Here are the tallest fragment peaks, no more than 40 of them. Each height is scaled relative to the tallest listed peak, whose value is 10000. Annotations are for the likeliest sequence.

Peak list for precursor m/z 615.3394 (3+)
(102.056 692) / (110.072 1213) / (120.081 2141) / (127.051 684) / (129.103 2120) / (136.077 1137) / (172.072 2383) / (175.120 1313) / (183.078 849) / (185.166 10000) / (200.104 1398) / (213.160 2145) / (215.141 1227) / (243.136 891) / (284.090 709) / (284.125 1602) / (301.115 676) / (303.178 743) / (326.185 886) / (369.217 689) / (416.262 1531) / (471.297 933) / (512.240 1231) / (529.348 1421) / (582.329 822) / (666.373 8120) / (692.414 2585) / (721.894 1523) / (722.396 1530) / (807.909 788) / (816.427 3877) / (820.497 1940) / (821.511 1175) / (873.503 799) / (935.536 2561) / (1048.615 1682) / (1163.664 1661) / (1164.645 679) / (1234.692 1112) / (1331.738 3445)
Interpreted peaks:
102.056 imm. E
136.077 imm. Y
172.072 int. GN
175.120 y1
185.166 a2
213.160 b2
284.125 int. PAD
301.115 int. GNE
303.178 y2
416.262 y3
512.240 int. PADID
529.348 y4
582.329 y9++
666.373 y11++
692.414 y5
721.894 y12-H2O++
722.396 y12-H2O++ M+1
807.909 y14-NH3++
816.427 y14++
820.497 y6
935.536 y7
1048.615 y8
1163.664 y9
1234.692 y10
1331.738 y11
Putative peptide: LVGNEPADIDKYIIQR
Est. probability: 99%
Elemental formula: C82H134N22O26
Precursor mass error: +6.7 ppm
Backbone bonds with an ion: 12 of 15
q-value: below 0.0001
From protein: Putative redox protein FMP46, mitochondrial (FMP46, P36141)
Residues: 117-132
Neutral mass: 1842.996 Da

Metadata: The analysed material came from Saccharomyces cerevisiae. Digested with trypsin. Fragmented using HCD.